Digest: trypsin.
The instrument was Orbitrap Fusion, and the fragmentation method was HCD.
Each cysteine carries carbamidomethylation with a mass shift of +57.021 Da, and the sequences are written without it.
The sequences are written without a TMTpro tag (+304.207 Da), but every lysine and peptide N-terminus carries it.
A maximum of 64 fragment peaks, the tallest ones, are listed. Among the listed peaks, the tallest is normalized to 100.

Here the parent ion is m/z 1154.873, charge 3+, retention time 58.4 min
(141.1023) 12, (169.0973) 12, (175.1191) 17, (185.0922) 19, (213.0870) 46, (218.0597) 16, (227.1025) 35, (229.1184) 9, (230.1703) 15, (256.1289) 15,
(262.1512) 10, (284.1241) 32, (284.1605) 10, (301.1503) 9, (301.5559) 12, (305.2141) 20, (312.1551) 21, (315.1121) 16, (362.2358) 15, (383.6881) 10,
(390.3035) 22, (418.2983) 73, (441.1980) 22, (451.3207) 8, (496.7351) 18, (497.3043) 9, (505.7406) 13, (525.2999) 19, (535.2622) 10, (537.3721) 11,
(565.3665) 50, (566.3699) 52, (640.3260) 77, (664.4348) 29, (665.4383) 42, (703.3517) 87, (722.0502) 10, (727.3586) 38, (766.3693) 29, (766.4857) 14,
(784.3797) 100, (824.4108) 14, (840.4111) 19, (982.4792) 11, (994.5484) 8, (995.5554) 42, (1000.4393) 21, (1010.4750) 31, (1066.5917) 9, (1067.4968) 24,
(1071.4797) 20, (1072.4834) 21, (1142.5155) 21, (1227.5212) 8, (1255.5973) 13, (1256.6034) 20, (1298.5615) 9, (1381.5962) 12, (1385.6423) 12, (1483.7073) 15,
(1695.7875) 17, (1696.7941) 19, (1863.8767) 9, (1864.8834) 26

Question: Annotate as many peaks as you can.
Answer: 141.1023 = internal-PA-CO; 169.0973 = internal-PA; 175.1191 = y1; 185.0922 = internal-SP; 213.0870 = internal-PD; 218.0597 = internal-GC; 227.1025 = internal-PE; 229.1184 = internal-VE; 256.1289 = internal-SPA; 262.1512 = y2; 284.1241 = internal-GPE; 305.2141 = tag ion; 312.1551 = internal-PDV; 362.2358 = b1; 441.1980 = internal-PDVE; 497.3043 = a2; 525.2999 = b2; 535.2622 = y4; 640.3260 = b3; 703.3517 = y6; 727.3586 = b4; 766.3693 = b5-H2O; 784.3797 = b5; 840.4111 = y7; 982.4792 = a7; 1000.4393 = y8; 1010.4750 = b7; 1067.4968 = b8; 1071.4797 = y9; 1072.4834 = y9 iso1; 1142.5155 = y10; 1227.5212 = b9; 1255.5973 = y11; 1256.6034 = y11 iso1; 1298.5615 = b10; 1381.5962 = b11-H2O; 1483.7073 = y13; 1695.7875 = y15; 1696.7941 = b14; 1863.8767 = y17; 1864.8834 = b16

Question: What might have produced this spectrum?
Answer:
1. GYDSGPEGCATISPAPDVELAACHPASWSR, 99%

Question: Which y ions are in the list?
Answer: y1, y2, y4, y6, y7, y8, y9, y10, y11, y13, y15 and y17.

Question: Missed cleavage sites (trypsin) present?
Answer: There are none.

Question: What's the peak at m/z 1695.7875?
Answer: m/z 1695.7875 represents y15, namely the last 15 residues (PDVELAACHPASWSR), charge 1+.

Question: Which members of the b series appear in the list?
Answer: b1, b2, b3, b4, b5, b7, b8, b9, b10, b14 and b16.